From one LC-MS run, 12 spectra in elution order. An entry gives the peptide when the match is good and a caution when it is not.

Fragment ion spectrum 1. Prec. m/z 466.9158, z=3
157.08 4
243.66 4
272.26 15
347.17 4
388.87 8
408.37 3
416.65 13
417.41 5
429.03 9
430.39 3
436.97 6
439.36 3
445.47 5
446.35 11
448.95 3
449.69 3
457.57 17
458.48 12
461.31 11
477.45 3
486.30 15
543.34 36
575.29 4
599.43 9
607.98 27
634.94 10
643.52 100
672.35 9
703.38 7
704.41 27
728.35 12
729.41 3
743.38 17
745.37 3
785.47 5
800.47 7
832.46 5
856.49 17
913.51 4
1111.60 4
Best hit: IAEREEKPVD(+57.02)R
Assignment confidence: low
Alternative assignments: IAEREE(+57.02)KPVDR (very low); IAEREEK(+57.02)PVDR (very low)
Neutral mass: 1397.726 Da
Fragment assignments (top candidate): 347.17: y2+; 446.35: y3+; 543.34: y4+; 272.26: y4++; 800.47: y6+; 607.98: y9++; 643.52: y10++; 599.43: b5+; 728.35: b6+; 856.49: b7+; 429.03: b7++; 477.45: b8++; 461.31: precursor-H2O+++; 729.41: b6+ isotope

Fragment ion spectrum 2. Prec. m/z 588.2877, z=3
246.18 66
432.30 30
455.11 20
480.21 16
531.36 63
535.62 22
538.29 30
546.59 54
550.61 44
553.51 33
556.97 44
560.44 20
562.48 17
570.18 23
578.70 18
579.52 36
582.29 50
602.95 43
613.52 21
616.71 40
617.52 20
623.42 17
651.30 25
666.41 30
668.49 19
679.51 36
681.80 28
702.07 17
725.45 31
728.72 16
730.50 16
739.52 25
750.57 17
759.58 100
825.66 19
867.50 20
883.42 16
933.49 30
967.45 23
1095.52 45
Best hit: LD(+57.02)DHLGTASAGHVADAR
Assignment confidence: low
Alternative assignments: (+57.02)-LDDHLGTASAGHVADAR (very low); LDD(+57.02)HLGTASAGHVADAR (very low)
Neutral mass: 1761.841 Da
Fragment assignments (top candidate): 246.18: y2+; 432.30: y4+; 531.36: y5+; 668.49: y6+; 725.45: y7+; 883.42: y9+; 556.97: y12++; 613.52: y13++; 681.80: y14++; 455.11: y14+++; 739.52: y15++; 825.66: y16++; 550.61: y16+++; 538.29: b4+; 651.30: b5+; 967.45: b9+; 1095.52: b11+; 616.71: b12++; 666.41: b13++; 702.07: b14++; 759.58: b15++; 730.50: y15-H2O++; 750.57: b15-H2O++; 582.29: precursor-H2O+++

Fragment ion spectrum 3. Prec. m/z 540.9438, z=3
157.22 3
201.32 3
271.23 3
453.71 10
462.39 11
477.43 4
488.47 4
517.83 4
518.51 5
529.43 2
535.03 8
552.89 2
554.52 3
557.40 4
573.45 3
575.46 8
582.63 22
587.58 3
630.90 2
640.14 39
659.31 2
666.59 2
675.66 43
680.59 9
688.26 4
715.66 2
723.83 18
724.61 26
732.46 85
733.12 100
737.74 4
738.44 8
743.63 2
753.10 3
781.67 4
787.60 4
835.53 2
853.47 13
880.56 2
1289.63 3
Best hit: GVNADEEYRGQLLR isolated at M+1
Assignment confidence: very high
Backbone bonds with an ion: 7 of 13; Neutral mass: 1619.810 Da (M+1 peak)
Fragment assignments: 201.32: y3++; 529.43: y4+; 453.71: y7++; 582.63: y9++; 640.14: y10++; 675.66: y11++; 732.46: y12++; 573.45: y9-H2O++; 630.90: y10-H2O++; 535.03: precursor-H2O+++

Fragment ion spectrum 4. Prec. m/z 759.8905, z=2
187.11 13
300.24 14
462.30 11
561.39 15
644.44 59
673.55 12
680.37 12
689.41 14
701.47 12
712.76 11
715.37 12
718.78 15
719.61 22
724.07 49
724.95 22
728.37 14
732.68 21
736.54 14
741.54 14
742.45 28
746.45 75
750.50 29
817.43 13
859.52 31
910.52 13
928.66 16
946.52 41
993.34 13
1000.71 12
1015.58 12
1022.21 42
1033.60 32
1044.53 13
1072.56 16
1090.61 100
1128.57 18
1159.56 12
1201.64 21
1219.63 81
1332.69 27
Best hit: SVIEGSSIGQVE(+57.02)TR
Assignment confidence: moderate
Neutral mass: 1517.766 Da
Fragment assignments: 462.30: y3+; 561.39: y4+; 689.41: y5+; 746.45: y6+; 859.52: y7+; 946.52: y8+; 1033.60: y9+; 1090.61: y10+; 1219.63: y11+; 1332.69: y12+; 187.11: b2+; 300.24: b3+; 728.37: y6-H2O+; 1015.58: y9-H2O+; 1072.56: y10-H2O+; 1201.64: y11-H2O+

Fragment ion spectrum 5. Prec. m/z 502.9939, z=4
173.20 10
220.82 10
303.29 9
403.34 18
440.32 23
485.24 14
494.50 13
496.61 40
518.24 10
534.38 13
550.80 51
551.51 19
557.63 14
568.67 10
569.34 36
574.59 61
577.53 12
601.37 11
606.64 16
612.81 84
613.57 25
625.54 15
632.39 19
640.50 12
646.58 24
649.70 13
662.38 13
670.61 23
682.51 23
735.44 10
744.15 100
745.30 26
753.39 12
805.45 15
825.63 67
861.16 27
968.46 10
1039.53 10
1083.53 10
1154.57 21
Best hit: ATDAYFERTEAALEHAGR isolated at M+1
Assignment confidence: very high
Backbone bonds with an ion: 11 of 17; Neutral mass: 2007.946 Da (M+1 peak)
Fragment assignments: 303.29: y3+; 440.32: y4+; 220.82: y4++; 569.34: y5+; 682.51: y6+; 753.39: y7+; 670.61: y12++; 744.15: y13++; 496.61: y13+++; 825.63: y14++; 550.80: y14+++; 861.16: y15++; 574.59: y15+++; 612.81: y16+++; 646.58: y17+++; 173.20: b2+

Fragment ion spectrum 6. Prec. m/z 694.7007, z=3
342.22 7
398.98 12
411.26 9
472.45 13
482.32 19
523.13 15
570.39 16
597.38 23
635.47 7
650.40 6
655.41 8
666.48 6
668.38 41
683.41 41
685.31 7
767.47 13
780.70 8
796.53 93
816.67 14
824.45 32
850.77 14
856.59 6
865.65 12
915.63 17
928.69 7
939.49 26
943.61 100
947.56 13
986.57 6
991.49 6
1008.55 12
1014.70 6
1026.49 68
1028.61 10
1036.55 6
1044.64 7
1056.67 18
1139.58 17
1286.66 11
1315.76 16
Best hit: RVDQALLFISDGVAN(+0.98)ATYK
Assignment confidence: very high
Backbone bonds with an ion: 13 of 18; Neutral mass: 2081.080 Da
Fragment assignments: 411.26: y3+; 482.32: y4+; 597.38: y5+; 668.38: y6+; 767.47: y7+; 824.45: y8+; 939.49: y9+; 1026.49: y10+; 1139.58: y11+; 1286.66: y12+; 856.59: y16++; 570.39: b5+; 683.41: b6+; 342.22: b6++; 796.53: b7+; 398.98: b7++; 943.61: b8+; 472.45: b8++; 1056.67: b9+; 1315.76: b12+; 650.40: y6-H2O+; 1008.55: y10-H2O+; 666.48: b6-NH3+; 655.41: a6+; 915.63: a8+

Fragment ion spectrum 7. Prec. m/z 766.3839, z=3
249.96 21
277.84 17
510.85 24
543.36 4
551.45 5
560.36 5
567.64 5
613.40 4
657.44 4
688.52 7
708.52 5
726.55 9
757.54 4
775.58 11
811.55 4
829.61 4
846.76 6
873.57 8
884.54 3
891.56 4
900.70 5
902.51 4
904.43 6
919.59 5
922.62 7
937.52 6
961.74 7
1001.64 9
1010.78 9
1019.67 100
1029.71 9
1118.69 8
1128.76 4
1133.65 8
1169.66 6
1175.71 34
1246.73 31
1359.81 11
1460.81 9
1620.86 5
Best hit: YLVNDAC(+57.02)TLAGVPFSHGSIFK isolated at M+1
Assignment confidence: low
Alternative assignments: YLVN(+0.98)DAC(+57.02)TLAGVPFSHGSIFK (low)
Neutral mass: 2296.130 Da (M+1 peak)
Fragment assignments (top candidate): 551.45: y5+; 688.52: y6+; 775.58: y7+; 922.62: y8+; 1019.67: y9+; 1118.69: y10+; 1175.71: y11+; 1246.73: y12+; 1359.81: y13+; 1460.81: y14+; 1620.86: y15+; 846.76: y16++; 1010.78: y19++; 937.52: b8+; 873.57: b16++; 757.54: y7-H2O+; 919.59: b8-H2O+; 1001.64: y9-H2O+ or y19-H2O++

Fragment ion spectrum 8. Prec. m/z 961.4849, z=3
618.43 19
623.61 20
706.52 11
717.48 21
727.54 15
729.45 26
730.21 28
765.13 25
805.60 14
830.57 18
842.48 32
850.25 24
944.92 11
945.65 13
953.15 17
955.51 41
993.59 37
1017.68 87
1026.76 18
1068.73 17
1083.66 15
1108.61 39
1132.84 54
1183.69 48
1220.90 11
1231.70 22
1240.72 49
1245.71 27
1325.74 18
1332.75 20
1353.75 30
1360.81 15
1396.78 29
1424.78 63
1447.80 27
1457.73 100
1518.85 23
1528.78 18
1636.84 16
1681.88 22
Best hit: GRVEGLDDLLDGLAPDHDYLVAVGESR isolated at M+1
Assignment confidence: very high
Backbone bonds with an ion: 15 of 26; Neutral mass: 2881.433 Da (M+1 peak)
Fragment assignments: 618.43: y6+; 717.48: y7+; 830.57: y8+; 993.59: y9+; 1108.61: y10+; 1245.71: y11+; 623.61: y11++; 1360.81: y12+; 1457.73: y13+; 729.45: y13++; 1528.78: y14+; 765.13: y14++; 850.25: y16++; 1220.90: y23++; 727.54: b7+; 842.48: b8+; 1068.73: b10+; 1183.69: b11+; 1240.72: b12+; 1353.75: b13+; 1424.78: b14+; 1636.84: b16+; 944.92: b18++; 1026.76: b19++; 1132.84: b21++; 1681.88: y16-NH3+; 1017.68: b19-H2O++; 1325.74: y25-H2O++ or a13+

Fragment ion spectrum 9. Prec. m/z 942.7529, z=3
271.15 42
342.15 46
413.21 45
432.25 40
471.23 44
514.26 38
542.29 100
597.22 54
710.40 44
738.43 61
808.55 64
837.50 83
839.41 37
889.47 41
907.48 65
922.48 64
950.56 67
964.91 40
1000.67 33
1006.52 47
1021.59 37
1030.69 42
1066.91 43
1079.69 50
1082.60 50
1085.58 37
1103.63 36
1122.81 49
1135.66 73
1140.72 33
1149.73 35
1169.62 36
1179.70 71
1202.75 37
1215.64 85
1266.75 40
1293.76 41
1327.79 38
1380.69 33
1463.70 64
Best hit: AAGAAAEPVVLEGDETYVLEN(+0.98)EFGSDGD
Assignment confidence: high
Backbone bonds with an ion: 10 of 27; Neutral mass: 2825.237 Da
Fragment assignments: 597.22: y6+; 271.15: b4+; 342.15: b5+; 413.21: b6+; 542.29: b7+; 738.43: b9+; 837.50: b10+; 950.56: b11+; 1079.69: b12+; 1380.69: b15+

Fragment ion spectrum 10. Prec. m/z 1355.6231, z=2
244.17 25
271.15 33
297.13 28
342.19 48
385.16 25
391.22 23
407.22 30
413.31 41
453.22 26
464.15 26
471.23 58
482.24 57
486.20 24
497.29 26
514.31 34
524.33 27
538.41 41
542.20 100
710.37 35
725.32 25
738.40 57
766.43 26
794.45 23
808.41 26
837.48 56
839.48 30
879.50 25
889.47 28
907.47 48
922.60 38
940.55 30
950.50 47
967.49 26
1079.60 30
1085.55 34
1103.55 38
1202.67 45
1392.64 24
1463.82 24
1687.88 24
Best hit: AAGAAAEPVVLEGDETYVLENEFGSDG
Assignment confidence: high
Backbone bonds with an ion: 11 of 26; Neutral mass: 2709.232 Da; Peptide ends: one end was not made by the enzyme
Fragment assignments: 482.24: y5+; 725.32: y7+; 967.49: y9+; 271.15: b4+; 342.19: b5+; 413.31: b6+; 542.20: b7+; 738.40: b9+; 837.48: b10+; 950.50: b11+; 1079.60: b12+; 464.15: y5-H2O+; 524.33: b7-H2O+; 1463.82: b16-H2O+; 385.16: a6+; 514.31: a7+; 710.37: a9+; 922.60: a11+

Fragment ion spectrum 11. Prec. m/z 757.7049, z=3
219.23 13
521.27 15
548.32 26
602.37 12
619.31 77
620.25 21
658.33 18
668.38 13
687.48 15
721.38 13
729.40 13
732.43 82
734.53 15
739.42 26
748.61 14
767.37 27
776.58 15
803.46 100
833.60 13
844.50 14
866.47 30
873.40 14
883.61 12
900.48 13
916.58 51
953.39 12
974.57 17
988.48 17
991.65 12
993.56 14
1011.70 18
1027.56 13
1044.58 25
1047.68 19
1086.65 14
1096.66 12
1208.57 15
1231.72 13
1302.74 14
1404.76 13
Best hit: FVDEEFVSDGTQLAIAEMLR isolated at M+1
Assignment confidence: very high
Backbone bonds with an ion: 9 of 19; Neutral mass: 2270.093 Da (M+1 peak)
Fragment assignments: 548.32: y4+; 619.31: y5+; 732.43: y6+; 803.46: y7+; 916.58: y8+; 1044.58: y9+; 1404.76: y13+; 767.37: b6+; 866.47: b7+; 953.39: b8+; 734.53: b13++; 1027.56: y9-NH3+; 1208.57: b11-H2O+; 219.23: a2+

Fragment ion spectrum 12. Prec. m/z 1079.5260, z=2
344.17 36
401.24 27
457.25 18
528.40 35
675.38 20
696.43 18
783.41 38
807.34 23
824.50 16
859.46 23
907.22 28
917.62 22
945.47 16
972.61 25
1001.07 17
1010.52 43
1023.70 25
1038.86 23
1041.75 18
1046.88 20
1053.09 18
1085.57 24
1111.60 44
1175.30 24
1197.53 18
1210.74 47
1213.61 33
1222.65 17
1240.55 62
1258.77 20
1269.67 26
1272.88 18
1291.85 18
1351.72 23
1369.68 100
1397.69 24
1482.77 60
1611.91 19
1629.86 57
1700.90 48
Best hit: DVEIAFIEETGEQFGFGLR isolated at M+1
Assignment confidence: very high
Backbone bonds with an ion: 10 of 18; Neutral mass: 2157.037 Da (M+1 peak)
Fragment assignments: 696.43: y6+; 824.50: y7+; 1010.52: y9+; 1111.60: y10+; 1240.55: y11+; 1369.68: y12+; 1482.77: y13+; 1629.86: y14+; 1700.90: y15+; 344.17: b3+; 457.25: b4+; 528.40: b5+; 675.38: b6+; 917.62: b8+; 1222.65: y11-H2O+; 1351.72: y12-H2O+; 1611.91: y14-H2O+

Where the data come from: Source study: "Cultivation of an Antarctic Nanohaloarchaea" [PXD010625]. Conditions of this sample: run type: fraction series; organism: Candidatus Nanohaloarchaeum antarcticus with Halorubrum lacusprofundi (enrichment co-culture); material: cells (whole cell protein extract); extract: SDS-PAGE gel slice, in-gel trypsin digest; fraction: gel slice below 52 kDa. Protease for the digest: trypsin. The experiment used Orbitrap Fusion Lumos as its mass spectrometer. Fragment masses are of low resolution, good to about 0.5 m/z.